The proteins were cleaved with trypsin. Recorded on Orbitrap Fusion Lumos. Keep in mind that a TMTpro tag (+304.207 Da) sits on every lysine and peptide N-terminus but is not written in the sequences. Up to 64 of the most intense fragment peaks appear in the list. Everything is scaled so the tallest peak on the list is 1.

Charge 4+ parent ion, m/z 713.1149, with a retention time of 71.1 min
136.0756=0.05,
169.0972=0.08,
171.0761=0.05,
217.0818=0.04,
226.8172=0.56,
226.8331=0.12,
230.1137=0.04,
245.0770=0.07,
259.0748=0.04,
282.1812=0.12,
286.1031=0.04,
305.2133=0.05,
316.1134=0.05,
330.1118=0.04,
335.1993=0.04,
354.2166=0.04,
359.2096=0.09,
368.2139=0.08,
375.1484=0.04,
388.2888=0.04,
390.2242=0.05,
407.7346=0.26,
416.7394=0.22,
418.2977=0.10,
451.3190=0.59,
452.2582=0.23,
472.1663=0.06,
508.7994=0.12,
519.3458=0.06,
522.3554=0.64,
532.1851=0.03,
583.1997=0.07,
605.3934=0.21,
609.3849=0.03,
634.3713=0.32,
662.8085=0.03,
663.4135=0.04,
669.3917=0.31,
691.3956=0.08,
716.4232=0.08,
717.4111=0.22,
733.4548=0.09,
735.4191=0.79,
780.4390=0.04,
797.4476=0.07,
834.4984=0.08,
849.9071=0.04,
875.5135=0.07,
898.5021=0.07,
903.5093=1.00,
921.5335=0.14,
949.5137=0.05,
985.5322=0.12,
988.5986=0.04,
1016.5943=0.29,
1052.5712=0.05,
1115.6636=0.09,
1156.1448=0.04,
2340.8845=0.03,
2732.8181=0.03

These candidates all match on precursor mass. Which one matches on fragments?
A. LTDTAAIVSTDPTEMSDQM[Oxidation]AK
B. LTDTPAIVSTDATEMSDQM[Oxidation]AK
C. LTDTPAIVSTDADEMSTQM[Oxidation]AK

C, i.e. LTDTPAIVSTDADEMSTQM[Oxidation]AK.

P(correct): 0.99
Matched peaks: 451.3190 -> y1+ +K, 522.3554 -> y2+ +A, 669.3917 -> y3+ +M[Oxidation], 335.1993 -> y3++, 797.4476 -> y4+ +Q, 898.5021 -> y5+ +T, 985.5322 -> y6+ +S, 418.2977 -> b1+ +L, 519.3458 -> b2+ +T, 634.3713 -> b3+ +D, 735.4191 -> b4+ +T, 903.5093 -> b6+ +PA, 1016.5943 -> b7+ +I, 1115.6636 -> b8+ +V, 605.3934 -> y3-CH4SO+, 733.4548 -> y4-CH4SO+, 834.4984 -> y5-CH4SO+, 921.5335 -> y6-CH4SO+, 1052.5712 -> y7-CH4SO+, 717.4111 -> b4-H2O+, 875.5135 -> a6+, 988.5986 -> a7+, 169.0972 -> internal PA, 217.0818 -> internal TD, 230.1137 -> internal TQ, 245.0770 -> internal DE, 282.1812 -> internal PAI, 316.1134 -> internal ADE, 375.1484 -> internal STDA, 305.2133 -> whole tag